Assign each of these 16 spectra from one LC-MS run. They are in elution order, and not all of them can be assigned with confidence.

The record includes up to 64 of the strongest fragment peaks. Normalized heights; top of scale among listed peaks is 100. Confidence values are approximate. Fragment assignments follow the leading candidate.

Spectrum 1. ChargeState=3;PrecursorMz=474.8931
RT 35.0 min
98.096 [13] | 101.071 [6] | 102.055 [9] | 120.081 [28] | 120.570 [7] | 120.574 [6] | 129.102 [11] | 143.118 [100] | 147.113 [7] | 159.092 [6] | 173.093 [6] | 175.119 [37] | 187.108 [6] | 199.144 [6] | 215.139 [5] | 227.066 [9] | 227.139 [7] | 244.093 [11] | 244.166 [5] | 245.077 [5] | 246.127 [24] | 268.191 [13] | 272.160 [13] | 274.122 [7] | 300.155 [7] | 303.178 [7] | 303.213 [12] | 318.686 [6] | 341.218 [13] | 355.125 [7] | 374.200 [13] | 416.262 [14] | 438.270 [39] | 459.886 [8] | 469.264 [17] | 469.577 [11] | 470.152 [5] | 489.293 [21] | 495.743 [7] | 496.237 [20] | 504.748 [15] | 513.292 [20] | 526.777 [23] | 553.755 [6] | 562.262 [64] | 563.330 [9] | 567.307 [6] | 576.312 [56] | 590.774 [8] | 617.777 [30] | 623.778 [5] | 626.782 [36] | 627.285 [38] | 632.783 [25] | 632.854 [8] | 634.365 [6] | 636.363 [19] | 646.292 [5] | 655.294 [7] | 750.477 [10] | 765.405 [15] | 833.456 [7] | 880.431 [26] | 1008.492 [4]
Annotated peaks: y1 = 175.119, y2 = 303.213, y3 = 489.293, y4 = 636.363, y4++ = 318.686, y5 = 765.405, y6 = 880.431, y7 = 1008.492, y7++ = 504.748, y8++ = 562.262, y9++ = 626.782, b2 = 300.155, y5-H2O++ = 374.200, y7-H2O++ = 495.743, y7-NH3++ = 496.237, y9-H2O++ = 617.777, a1 = 143.118, a2 = 272.160, int ED-H2O = 227.066, int DQ = 244.093, int ED = 245.077, immonium Q = 101.071, immonium E = 102.055, immonium F = 120.081, immonium W = 159.092, y9++ M+1 = 627.285
Matches:
- [Carbamidomethyl]-IEDQDEFWKR	toss-up
- IE[Carbamidomethyl]DQDEFWKR	long shot
The fragments leave the site open.

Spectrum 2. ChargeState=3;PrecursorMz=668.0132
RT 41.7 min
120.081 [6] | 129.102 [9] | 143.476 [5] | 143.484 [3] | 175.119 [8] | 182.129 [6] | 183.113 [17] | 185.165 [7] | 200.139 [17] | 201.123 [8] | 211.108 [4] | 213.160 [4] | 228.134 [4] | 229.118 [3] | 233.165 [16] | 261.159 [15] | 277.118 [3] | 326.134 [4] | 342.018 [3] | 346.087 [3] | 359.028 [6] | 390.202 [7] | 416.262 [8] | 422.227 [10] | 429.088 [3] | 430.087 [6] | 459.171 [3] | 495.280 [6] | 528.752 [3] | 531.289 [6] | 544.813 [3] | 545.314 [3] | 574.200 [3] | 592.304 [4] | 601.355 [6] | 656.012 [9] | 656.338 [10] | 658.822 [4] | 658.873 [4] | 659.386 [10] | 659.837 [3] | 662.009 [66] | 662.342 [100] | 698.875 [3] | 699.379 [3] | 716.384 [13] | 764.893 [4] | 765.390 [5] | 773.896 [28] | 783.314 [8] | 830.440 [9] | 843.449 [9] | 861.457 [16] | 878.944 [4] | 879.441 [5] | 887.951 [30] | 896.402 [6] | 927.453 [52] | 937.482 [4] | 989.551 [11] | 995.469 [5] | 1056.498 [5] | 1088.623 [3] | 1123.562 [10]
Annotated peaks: y1 = 175.119, y3 = 416.262, y4 = 531.289, y5 = 659.386, y6 = 861.457, y7 = 989.551, y7++ = 495.280, y8 = 1088.623, y8++ = 544.813, y9++ = 601.355, y10++ = 658.873, y11++ = 716.384, y12++ = 773.896, y13++ = 830.440, y14++ = 887.951, y14+++ = 592.304, y15++ = 937.482, b2 = 228.134, y6-H2O = 843.449, y6-H2O++ = 422.227, y12-H2O++ = 764.893, y12-NH3++ = 765.390, y14-H2O++ = 878.944, y14-NH3++ = 879.441, b2-NH3 = 211.108, b3-NH3 = 326.134, b7-H2O = 783.314, b8-H2O = 896.402, b9-H2O = 995.469, b10-H2O = 1123.562, a2 = 200.139, parent-H2O+++ = 662.009, parent-NH3+++ = 662.342, int IV-CO = 185.165, int DL-CO = 201.123, int IV = 213.160, int DL = 229.118, int DDD = 346.087, int DLDD = 459.171, y8++ M+1 = 545.314
Matches:
- QVDLDDDIVKW[Oxidation]KDIQR	very likely
Modifications: oxidation on W11; Calculated monoisotopic mass: 2001.0167 Da; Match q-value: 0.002; Protein match: Condensin complex subunit 1 (dpy-28, Q9U2M1)

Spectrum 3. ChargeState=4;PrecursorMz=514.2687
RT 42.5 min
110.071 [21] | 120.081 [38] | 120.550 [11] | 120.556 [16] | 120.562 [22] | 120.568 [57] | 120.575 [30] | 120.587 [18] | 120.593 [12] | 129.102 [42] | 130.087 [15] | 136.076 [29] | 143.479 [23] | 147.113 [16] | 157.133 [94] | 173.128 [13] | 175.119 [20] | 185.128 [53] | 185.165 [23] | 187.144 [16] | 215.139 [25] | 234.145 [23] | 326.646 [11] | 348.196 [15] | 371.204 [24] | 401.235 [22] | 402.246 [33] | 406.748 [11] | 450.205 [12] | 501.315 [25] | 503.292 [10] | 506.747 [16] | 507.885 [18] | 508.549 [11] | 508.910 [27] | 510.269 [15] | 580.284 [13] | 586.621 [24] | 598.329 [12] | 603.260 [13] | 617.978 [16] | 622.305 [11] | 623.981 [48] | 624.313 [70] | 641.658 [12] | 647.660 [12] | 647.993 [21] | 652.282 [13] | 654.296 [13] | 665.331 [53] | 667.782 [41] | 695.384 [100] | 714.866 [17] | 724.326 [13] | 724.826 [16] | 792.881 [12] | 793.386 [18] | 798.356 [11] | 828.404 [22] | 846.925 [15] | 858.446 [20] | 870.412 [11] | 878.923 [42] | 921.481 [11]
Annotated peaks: none
Matches: no confident match

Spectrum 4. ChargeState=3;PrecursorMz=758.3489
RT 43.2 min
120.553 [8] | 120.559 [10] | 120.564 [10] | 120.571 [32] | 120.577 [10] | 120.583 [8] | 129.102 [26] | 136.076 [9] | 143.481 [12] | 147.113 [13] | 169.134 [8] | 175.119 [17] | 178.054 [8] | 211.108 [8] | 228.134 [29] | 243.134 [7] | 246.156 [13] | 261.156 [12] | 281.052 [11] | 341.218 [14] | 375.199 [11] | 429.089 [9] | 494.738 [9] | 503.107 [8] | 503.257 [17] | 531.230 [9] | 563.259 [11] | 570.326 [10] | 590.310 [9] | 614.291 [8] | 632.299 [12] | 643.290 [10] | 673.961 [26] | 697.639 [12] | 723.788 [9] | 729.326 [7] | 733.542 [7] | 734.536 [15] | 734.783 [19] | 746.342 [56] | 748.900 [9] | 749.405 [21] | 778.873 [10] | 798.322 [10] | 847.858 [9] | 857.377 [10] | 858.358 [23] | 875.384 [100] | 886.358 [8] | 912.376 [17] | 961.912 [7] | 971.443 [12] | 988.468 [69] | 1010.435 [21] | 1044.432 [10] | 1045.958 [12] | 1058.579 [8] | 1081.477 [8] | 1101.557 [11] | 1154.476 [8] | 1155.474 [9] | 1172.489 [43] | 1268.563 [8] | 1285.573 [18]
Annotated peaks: y1 = 175.119, y2 = 246.156, y3 = 375.199, y4 = 503.257, y5 = 632.299, y6 = 746.342, y7 = 875.384, y8 = 988.468, y8++ = 494.738, y9 = 1101.557, b2 = 228.134, b3 = 341.218, b5 = 570.326, b9 = 1044.432, b10 = 1172.489, b11 = 1285.573, y5-H2O = 614.291, y7-H2O = 857.377, y7-NH3 = 858.358, y8-NH3 = 971.443, b2-NH3 = 211.108, b8-NH3 = 912.376, b10-H2O = 1154.476, int LE = 243.134, b10-H2O M+1 = 1155.474
Matches:
- VQLTQM[Oxidation]D[Dehydrated]DDQLLENEQEAR	long shot
- VQLTQM[Oxidation]DD[Dehydrated]DQLLENEQEAR	long shot
- VQLTQM[Oxidation]DDD[Dehydrated]QLLENEQEAR	long shot
- VQLT[Dehydrated]QM[Oxidation]DDDQLLENEQEAR	long shot
The fragments leave the site open.
Protein match: Condensin complex subunit 1 (dpy-28, Q9U2M1)

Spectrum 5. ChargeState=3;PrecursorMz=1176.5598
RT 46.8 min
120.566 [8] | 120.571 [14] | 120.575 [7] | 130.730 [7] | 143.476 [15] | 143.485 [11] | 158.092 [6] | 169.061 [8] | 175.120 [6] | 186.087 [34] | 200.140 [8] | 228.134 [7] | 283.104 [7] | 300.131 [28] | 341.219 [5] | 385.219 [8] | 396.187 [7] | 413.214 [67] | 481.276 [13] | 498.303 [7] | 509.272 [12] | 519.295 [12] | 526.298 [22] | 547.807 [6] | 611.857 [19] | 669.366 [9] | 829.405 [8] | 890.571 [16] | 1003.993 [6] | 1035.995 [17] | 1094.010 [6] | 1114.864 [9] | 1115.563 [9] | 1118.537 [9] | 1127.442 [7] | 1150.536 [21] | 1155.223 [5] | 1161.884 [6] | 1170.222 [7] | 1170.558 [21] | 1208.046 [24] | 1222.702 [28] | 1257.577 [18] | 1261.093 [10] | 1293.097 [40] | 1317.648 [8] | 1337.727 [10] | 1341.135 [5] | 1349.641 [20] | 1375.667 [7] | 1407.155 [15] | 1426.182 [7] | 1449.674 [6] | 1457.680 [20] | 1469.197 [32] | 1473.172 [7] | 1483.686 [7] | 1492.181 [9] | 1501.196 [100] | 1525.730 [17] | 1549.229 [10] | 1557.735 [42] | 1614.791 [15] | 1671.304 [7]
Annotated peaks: y1 = 175.120, y10++ = 519.295, y19++ = 1094.010, y30+++ = 1114.864, b2 = 186.087, b3 = 300.131, b4 = 413.214, b5 = 526.298, b8 = 829.405, y7-NH3++ = 385.219, y24-H2O++ = 1341.135, y28-H2O++ = 1549.229, b2-NH3 = 169.061, b3-NH3 = 283.104, b4-NH3 = 396.187, b5-NH3 = 509.272, a2 = 158.092, a5 = 498.303, parent-CH4SO+++ = 1155.223, parent-H2O+++ = 1170.558, int NLI = 341.219
Matches:
- NANLISTDIAVDNDVNM[Oxidation]EEDDK[Carboxymethyl]PGPSRPATVR	long shot

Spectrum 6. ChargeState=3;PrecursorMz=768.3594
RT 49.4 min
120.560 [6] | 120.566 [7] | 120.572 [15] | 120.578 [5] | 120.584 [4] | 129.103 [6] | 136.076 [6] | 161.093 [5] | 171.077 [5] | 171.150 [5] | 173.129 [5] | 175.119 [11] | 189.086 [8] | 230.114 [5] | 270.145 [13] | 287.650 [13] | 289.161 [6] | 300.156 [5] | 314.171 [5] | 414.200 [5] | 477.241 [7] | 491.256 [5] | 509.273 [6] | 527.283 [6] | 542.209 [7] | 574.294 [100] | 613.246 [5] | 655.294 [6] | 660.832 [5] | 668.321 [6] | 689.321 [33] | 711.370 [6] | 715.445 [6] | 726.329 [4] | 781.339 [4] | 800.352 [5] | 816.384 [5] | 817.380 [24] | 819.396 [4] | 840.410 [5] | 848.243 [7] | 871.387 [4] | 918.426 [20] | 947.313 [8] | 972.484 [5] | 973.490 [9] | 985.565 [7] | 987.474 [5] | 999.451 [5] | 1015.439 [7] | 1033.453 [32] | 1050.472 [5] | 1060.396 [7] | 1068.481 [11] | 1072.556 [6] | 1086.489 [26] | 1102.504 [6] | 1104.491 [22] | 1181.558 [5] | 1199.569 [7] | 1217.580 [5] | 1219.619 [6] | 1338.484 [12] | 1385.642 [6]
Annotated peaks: y1 = 175.119, y2 = 289.161, y4 = 477.241, y5 = 574.294, y5++ = 287.650, y6 = 689.321, y7 = 817.380, y8 = 918.426, y9 = 1033.453, y10 = 1104.491, y11 = 1217.580, b2 = 189.086, b5 = 414.200, b6 = 527.283, b11 = 1086.489, b12 = 1199.569, b14 = 1385.642, y7-NH3 = 800.352, y9-H2O = 1015.439, y19-H2O++ = 999.451, b2-H2O = 171.077, b3-H2O = 270.145, b6-H2O = 509.273, b11-H2O = 1068.481, b12-H2O = 1181.558, a2 = 161.093, int TQ = 230.114, int LAD = 300.156, int ELA = 314.171
Matches:
- STVGS[Dehydrated]ILDDSELADTQDPSTNR	toss-up
- ST[Dehydrated]VGSILDDSELADTQDPSTNR	long shot
- STVGSILDDS[Dehydrated]ELADTQDPSTNR	long shot
The fragments leave the site open.

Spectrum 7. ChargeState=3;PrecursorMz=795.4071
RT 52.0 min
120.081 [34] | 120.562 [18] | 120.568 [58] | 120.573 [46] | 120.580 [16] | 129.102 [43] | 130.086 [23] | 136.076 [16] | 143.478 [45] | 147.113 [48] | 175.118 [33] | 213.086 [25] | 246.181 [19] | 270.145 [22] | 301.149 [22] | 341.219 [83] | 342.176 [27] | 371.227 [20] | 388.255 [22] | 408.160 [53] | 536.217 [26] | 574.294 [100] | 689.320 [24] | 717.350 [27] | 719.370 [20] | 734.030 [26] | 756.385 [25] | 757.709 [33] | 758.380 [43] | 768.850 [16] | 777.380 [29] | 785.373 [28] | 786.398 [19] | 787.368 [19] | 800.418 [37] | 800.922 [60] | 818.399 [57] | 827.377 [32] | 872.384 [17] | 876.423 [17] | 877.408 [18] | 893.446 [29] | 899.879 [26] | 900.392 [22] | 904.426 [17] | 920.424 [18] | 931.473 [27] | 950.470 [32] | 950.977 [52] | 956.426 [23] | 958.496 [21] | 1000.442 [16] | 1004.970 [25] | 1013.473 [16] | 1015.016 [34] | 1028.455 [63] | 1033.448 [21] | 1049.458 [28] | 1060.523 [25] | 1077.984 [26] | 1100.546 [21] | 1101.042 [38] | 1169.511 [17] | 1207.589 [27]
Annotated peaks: y1 = 147.113, y2 = 246.181, y14++ = 800.418, y16++ = 893.446, y17++ = 950.470, y19++ = 1100.546, y19+++ = 734.030, y20+++ = 757.709, b7 = 785.373, b8 = 900.392, b14++ = 827.377, b16++ = 920.424, b18++ = 1013.473, y1-H2O = 129.102, y1-NH3 = 130.086, b12-H2O++ = 717.350, b18-NH3++ = 1004.970, immonium F = 120.081, y14++ M+1 = 800.922, y17++ M+1 = 950.977, y19++ M+1 = 1101.042
Matches:
- IADK[Carbamidomethyl]NADDRFFTSDVSVSLVK	toss-up
- IAD[Carbamidomethyl]KNADDRFFTSDVSVSLVK	long shot
- [Carbamidomethyl]-IADKNADDRFFTSDVSVSLVK	long shot
The fragments leave the site open.

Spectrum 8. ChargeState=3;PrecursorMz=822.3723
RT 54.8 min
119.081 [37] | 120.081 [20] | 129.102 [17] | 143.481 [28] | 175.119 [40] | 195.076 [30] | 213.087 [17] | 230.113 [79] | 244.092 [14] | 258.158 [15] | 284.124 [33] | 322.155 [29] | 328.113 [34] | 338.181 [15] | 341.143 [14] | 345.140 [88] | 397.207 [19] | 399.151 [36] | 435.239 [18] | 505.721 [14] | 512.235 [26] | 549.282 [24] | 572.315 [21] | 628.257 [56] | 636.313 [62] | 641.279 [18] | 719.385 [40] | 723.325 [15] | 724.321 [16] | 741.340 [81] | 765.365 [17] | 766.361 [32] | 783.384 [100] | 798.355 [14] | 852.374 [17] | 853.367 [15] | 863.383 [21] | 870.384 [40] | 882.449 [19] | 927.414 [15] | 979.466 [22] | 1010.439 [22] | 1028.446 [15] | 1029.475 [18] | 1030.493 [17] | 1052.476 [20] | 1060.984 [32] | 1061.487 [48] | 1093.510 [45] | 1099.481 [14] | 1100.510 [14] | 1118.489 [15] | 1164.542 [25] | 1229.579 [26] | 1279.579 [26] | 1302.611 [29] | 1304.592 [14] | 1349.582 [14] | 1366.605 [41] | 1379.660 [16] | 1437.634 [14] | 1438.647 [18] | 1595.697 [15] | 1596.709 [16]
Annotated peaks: y1 = 175.119, y2 = 322.155, y3 = 435.239, y4 = 549.282, y5 = 636.313, y6 = 783.384, y7 = 882.449, y8 = 979.466, y9 = 1093.510, y10 = 1164.542, y11 = 1279.579, y12 = 1366.605, y13 = 1437.634, y15 = 1595.697, y15++ = 798.355, y20++ = 1060.984, y21++ = 1118.489, b2 = 230.113, b3 = 345.140, b6 = 628.257, b7 = 741.340, b8 = 870.384, b9 = 927.414, b10 = 1028.446, b11 = 1099.481, y2-CH4SO = 258.158, y5-CH4SO = 572.315, y6-CH4SO = 719.385, y6-H2O = 765.365, y6-NH3 = 766.361, y12-CH4SO = 1302.611, y12-NH3 = 1349.582, y20-NH3++ = 1052.476, b2-NH3 = 213.087, b3-NH3 = 328.113, b7-H2O = 723.325, b7-NH3 = 724.321, b8-H2O = 852.374, b10-H2O = 1010.439, int QD = 244.092, int PDA = 284.124, int QDP = 341.143, int PDAI = 397.207, int DPDA = 399.151, immonium F = 120.081, y20++ M+1 = 1061.487, y13 M+1 = 1438.647, y15 M+1 = 1596.709
Matches:
- TQDPDAIEGTASDANN[Ammonia-loss]VFSNLM[Oxidation]R	long shot

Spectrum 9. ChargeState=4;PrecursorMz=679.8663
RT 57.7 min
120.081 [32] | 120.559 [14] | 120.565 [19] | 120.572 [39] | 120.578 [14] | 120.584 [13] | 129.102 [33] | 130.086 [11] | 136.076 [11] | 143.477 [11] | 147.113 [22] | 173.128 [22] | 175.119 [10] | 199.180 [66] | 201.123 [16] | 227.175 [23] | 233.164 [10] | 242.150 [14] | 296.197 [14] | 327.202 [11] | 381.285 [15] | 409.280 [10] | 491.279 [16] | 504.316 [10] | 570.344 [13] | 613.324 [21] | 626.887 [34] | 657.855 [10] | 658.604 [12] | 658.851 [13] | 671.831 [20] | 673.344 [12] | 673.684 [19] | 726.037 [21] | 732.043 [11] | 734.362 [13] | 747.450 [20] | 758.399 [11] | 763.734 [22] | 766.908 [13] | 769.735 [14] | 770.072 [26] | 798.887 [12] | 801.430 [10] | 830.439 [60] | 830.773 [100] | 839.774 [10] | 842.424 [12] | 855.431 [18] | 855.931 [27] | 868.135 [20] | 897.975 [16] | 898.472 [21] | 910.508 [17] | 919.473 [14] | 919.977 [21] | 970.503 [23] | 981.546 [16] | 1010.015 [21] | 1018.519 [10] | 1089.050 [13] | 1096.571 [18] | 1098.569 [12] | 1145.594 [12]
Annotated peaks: none
Matches: no confident match

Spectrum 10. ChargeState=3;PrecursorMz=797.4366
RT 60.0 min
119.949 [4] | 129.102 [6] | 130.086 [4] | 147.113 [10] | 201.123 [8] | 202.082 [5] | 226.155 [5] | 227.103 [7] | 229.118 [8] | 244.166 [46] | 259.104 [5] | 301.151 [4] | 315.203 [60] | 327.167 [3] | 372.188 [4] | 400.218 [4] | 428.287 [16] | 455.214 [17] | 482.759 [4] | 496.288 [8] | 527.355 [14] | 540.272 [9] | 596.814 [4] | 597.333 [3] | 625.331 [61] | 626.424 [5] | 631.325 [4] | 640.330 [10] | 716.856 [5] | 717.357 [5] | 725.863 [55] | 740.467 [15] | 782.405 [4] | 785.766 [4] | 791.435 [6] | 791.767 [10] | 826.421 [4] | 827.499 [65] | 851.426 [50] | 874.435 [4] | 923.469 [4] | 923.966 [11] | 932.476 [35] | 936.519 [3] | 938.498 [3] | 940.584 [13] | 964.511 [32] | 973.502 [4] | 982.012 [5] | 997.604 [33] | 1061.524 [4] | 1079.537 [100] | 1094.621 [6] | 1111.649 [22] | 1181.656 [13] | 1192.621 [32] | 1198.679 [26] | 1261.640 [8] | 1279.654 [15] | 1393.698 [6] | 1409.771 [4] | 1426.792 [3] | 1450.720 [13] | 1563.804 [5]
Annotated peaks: none
Matches: none found

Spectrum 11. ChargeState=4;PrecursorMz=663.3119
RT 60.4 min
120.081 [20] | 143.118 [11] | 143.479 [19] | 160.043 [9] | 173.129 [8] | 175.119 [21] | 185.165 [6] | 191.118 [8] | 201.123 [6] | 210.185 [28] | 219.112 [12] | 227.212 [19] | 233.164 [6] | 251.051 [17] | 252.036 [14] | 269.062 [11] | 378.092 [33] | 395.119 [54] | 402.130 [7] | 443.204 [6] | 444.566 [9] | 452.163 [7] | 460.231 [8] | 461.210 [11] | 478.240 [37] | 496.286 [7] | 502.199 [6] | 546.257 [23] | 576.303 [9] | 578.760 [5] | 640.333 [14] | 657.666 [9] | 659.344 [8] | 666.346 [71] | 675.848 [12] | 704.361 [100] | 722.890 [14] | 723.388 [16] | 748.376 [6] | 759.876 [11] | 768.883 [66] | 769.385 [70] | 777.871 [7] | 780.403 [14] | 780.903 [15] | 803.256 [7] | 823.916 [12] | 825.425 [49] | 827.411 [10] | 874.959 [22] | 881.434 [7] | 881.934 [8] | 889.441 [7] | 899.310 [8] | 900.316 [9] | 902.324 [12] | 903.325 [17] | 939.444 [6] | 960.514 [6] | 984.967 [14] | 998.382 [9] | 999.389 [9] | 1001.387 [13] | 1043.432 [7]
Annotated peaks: none
Matches: none found

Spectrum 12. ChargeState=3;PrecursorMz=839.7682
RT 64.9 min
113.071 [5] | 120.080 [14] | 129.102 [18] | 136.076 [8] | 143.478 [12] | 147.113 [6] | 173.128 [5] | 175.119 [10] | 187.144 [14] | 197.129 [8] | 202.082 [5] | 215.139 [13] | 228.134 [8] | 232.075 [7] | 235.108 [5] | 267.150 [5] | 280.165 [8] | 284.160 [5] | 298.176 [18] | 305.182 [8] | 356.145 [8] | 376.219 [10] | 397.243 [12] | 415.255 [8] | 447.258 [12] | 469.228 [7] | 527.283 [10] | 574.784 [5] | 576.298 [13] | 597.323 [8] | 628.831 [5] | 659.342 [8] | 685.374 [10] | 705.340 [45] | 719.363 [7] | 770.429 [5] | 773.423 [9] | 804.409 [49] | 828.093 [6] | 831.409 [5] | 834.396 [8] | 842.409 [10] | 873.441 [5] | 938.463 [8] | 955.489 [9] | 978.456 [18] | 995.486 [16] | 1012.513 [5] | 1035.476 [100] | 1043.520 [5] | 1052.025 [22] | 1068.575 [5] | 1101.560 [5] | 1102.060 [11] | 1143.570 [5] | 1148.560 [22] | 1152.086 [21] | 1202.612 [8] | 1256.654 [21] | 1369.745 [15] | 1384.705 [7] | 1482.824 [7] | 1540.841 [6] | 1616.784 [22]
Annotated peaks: none
Matches: unassigned

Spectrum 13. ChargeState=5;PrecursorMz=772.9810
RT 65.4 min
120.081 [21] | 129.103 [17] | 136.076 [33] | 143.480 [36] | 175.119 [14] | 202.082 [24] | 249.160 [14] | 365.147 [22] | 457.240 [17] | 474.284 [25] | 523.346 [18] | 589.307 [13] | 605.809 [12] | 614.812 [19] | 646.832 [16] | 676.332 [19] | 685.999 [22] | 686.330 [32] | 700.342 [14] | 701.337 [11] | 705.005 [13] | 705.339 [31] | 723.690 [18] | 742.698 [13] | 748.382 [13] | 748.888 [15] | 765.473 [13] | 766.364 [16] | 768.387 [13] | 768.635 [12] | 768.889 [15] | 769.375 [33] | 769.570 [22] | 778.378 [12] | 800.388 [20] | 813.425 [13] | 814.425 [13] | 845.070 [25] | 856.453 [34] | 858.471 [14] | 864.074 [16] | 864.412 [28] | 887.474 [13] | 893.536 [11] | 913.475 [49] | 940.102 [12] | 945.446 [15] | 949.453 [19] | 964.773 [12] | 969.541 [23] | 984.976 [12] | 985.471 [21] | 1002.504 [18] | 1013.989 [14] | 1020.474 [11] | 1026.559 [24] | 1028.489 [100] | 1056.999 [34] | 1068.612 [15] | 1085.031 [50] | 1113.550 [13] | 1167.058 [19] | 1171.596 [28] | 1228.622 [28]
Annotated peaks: none
Matches: no confident match

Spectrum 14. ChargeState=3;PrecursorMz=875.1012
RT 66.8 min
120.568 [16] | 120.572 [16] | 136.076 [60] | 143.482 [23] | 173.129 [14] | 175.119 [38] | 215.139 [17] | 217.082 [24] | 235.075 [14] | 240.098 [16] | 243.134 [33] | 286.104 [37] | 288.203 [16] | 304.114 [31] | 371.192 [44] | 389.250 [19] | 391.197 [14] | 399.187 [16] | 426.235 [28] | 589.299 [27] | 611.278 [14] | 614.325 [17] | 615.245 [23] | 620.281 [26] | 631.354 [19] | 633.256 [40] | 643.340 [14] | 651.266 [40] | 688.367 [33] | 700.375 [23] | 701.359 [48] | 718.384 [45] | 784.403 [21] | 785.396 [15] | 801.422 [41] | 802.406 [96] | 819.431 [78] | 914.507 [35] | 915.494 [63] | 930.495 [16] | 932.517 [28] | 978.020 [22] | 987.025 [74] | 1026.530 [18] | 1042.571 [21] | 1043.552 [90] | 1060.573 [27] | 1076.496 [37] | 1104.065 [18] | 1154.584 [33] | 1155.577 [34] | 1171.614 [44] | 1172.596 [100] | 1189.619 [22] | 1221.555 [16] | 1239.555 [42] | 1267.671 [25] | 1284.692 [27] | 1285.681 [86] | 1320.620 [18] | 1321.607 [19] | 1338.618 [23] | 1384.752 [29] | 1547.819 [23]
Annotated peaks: none
Matches: none found

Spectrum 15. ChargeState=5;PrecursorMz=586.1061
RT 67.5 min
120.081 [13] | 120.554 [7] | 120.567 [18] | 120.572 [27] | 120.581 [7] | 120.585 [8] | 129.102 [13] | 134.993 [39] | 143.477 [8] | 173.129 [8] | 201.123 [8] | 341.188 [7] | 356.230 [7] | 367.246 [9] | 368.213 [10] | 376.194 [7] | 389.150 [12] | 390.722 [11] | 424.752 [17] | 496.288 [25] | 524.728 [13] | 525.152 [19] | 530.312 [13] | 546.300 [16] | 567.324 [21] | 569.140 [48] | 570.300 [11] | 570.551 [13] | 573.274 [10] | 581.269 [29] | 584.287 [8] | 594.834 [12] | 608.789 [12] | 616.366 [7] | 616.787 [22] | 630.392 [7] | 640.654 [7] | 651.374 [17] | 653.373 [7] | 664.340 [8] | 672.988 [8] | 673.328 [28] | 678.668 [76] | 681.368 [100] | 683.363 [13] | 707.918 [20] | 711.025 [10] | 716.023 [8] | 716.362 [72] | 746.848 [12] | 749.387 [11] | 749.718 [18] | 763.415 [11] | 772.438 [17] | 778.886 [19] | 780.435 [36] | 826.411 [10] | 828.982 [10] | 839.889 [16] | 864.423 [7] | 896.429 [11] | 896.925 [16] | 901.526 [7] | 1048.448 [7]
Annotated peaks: y3 = 376.194, y5 = 546.300, y6 = 683.363, y9 = 1048.448, y9++ = 524.728, y10++ = 581.269, y11++ = 616.787, y12++ = 673.328, y13++ = 746.848, y14++ = 839.889, y15++ = 896.429, y16+++ = 640.654, y17+++ = 678.668, y18+++ = 716.362, y19+++ = 749.387, b3 = 367.246, b4 = 496.288, b5 = 567.324, b6 = 681.368, b6++ = 341.188, b7 = 780.435, b7++ = 390.722, b6-NH3 = 664.340, b7-NH3 = 763.415, b11-NH3++ = 616.366, a6 = 653.373, int INK = 356.230, y19+++ M+1 = 749.718, y15++ M+1 = 896.925
Matches:
- RPIEANVINKLWM[Oxidation]IALDM[Dioxidation]SHGINSR	very likely
Modifications: oxidation on M13 and dioxidation on M18; Calculated monoisotopic mass: 2925.4953 Da; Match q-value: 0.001; Protein match: Condensin complex subunit 1 (dpy-28, Q9U2M1)

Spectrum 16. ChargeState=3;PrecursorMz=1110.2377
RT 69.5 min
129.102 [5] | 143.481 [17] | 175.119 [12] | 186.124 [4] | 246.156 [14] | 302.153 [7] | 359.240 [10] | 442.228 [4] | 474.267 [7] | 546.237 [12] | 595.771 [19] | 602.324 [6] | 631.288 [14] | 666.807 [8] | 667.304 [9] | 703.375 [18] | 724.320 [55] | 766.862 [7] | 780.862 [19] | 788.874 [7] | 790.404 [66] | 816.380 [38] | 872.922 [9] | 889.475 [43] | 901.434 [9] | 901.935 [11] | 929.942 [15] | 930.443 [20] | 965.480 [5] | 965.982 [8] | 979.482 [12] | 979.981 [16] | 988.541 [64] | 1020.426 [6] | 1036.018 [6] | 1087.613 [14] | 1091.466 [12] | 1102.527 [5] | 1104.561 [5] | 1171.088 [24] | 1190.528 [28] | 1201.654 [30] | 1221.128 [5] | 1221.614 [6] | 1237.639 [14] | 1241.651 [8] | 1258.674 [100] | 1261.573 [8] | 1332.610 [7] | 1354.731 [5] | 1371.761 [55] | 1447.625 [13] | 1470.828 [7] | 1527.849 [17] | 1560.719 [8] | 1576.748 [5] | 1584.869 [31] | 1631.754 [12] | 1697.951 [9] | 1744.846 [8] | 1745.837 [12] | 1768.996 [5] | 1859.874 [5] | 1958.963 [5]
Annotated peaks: none
Matches: no peptide assigned

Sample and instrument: Species sampled: Caenorhabditis elegans. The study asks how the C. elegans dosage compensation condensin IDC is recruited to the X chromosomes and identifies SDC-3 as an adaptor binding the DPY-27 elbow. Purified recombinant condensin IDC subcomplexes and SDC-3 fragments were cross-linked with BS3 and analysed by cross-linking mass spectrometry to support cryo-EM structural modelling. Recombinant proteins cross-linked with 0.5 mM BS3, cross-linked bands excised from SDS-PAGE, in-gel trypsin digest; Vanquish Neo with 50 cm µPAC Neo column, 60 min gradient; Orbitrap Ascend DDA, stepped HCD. Recorded for this sample: treatment: BS3 cross-linking; dose: 0.5 mM BS3; extract: in-gel trypsin digest of cross-linked bands. Protein digestion was performed with trypsin. Recorded on Orbitrap Ascend.